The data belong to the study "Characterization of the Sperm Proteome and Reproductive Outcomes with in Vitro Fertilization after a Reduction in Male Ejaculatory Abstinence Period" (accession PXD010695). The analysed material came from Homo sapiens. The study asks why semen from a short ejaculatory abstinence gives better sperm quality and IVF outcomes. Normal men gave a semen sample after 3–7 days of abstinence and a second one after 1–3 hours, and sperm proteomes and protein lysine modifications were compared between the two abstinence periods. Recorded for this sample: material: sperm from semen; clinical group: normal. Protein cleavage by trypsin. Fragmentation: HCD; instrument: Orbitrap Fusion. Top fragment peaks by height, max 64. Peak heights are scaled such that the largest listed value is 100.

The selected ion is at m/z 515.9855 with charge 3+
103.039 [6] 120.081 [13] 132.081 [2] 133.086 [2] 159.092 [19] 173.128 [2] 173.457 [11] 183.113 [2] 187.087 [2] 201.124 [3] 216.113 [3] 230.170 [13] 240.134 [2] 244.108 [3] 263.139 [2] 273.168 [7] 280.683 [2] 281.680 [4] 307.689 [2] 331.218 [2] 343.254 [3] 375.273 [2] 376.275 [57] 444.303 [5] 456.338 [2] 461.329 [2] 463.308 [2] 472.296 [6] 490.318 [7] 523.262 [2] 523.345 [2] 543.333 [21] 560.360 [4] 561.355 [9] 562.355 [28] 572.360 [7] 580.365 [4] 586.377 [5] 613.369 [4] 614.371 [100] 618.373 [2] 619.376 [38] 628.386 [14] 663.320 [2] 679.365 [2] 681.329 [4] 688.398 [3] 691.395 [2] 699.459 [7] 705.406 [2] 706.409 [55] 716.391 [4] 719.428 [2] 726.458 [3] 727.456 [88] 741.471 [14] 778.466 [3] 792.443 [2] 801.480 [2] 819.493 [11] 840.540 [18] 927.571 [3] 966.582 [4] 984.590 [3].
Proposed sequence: [TMT6plex]-LEAAILSGWK[TMT6plex] - very strong, 99%
Mass error: +0.9 ppm | Intensity explained: 78% | Bonds covered: 9 of 9 | From protein: F-box only protein 4 (FBXO4, Q9UKT5) | Residues: 23-32
Assignments:
103.039 [6](?) 120.081 [13](?) 132.081 [2](?) 133.086 [2](?) 159.092 [19](W immonium) 173.128 [2](internal-LS-CO) 173.457 [11](?) 183.113 [2](internal-LS-H2O) 187.087 [2](?) 201.124 [3](internal-LS) 216.113 [3](internal-GW-CO) 230.170 [13](tag ion) 240.134 [2](?) 244.108 [3](internal-GW) 263.139 [2](?) 273.168 [7](y2-NH3++) 280.683 [2](?) 281.680 [4](y2++) 307.689 [2](?) 331.218 [2](?) 343.254 [3](b1) 375.273 [2](?) 376.275 [57](y1) 444.303 [5](a2) 456.338 [2](?) 461.329 [2](?) 463.308 [2](?) 472.296 [6](b2) 490.318 [7](?) 523.262 [2](?) 523.345 [2](?) 543.333 [21](b3) 560.360 [4](?) 561.355 [9](?) 562.355 [28](y2) 572.360 [7](?) 580.365 [4](?) 586.377 [5](a4) 613.369 [4](?) 614.371 [100](b4) 618.373 [2](?) 619.376 [38](y3) 628.386 [14](?) 663.320 [2](?) 679.365 [2](?) 681.329 [4](?) 688.398 [3](y4-H2O) 691.395 [2](?) 699.459 [7](a5) 705.406 [2](?) 706.409 [55](y4) 716.391 [4](?) 719.428 [2](?) 726.458 [3](?) 727.456 [88](b5) 741.471 [14](?) 778.466 [3](?) 792.443 [2](?) 801.480 [2](y5-H2O) 819.493 [11](y5) 840.540 [18](b6) 927.571 [3](b7) 966.582 [4](b8-H2O) 984.590 [3](b8).
Likely interfering peptide: [TMT6plex]-TIQFVDWC[Carbamidomethyl]PTGFK[TMT6plex], charge 4, m/z 515.03; its peaks: 523.35: y2; 572.36: b3; 580.37: y3; 719.43: b4; 778.47: y5